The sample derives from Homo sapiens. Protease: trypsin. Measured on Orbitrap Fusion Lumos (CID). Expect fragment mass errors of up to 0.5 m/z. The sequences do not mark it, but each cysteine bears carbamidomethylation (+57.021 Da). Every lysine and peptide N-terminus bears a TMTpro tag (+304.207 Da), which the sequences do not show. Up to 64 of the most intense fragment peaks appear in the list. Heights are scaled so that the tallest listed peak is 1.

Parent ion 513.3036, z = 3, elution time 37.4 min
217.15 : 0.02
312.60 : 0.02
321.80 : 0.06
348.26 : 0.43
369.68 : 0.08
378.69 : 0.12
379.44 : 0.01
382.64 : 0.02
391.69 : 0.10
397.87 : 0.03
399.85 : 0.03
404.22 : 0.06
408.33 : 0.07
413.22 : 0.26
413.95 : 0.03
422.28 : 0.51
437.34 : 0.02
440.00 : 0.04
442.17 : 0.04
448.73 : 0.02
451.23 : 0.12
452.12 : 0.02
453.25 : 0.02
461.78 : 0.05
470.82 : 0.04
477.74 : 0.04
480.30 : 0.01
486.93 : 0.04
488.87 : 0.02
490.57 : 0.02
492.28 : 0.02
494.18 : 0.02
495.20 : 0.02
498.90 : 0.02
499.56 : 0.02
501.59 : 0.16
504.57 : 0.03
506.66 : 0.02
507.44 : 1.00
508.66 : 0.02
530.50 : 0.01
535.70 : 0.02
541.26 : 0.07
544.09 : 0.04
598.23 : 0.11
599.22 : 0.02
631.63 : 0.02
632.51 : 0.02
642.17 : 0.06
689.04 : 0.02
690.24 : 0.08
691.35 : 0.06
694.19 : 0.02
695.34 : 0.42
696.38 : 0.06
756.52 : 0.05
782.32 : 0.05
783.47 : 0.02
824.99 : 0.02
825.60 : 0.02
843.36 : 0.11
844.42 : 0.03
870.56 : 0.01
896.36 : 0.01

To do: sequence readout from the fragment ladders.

The precursor ion (m/z 513.3036, charge 3+) has a neutral mass of 1536.889 Da.

With water plus a proton (19.018) as the starting point, the y ladder from the C-terminus reads:
y1 451.23: +432.21 = K(+304.21)
y2 598.23: +147.00 = F
y3 695.34: +97.11 = P
y4 782.32: +86.98 = S
From the last y ion up to MH+: 755.58 = a stretch that the mass alone does not identify

b ladder, read from the N-terminal end, beginning with a proton (1.007):
b1 442.17: +441.16 = H with the terminal +304.21
b2 541.26: +99.09 = V
b? 843.36: +302.10 = a stretch that the mass alone does not identify
Subtract the last b ion from the whole peptide (MH+, less water): 676.53 = a stretch that the mass alone does not identify

Between the cleavages of b 541.26 and y 782.32, by the precursor mass: 215.32 = a gap that may be N + T, or Q + S (this step gives no order)

So far the sequence reads HV<gap 215.32>SPFK, with masses in place of the unread parts.

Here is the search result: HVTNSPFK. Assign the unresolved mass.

Gap 215.32 -> TN (215.091)
Total: 1536.891 Da calculated, 1536.889 Da from the precursor.

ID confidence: 0.99
Peaks accounted for: {"451.23": "y1", "598.23": "y2", "695.34": "y3", "348.26": "y3++", "782.32": "y4", "391.69": "y4++", "442.17": "b1", "541.26": "b2", "378.69": "b4++", "843.36": "b5", "422.28": "b5++", "470.82": "b6++", "413.22": "b5-H2O++", "507.44": "p-H2O+++", "452.12": "y1 isotope", "599.22": "y2 isotope", "696.38": "y3 isotope", "783.47": "y4 isotope", "844.42": "b5 isotope"}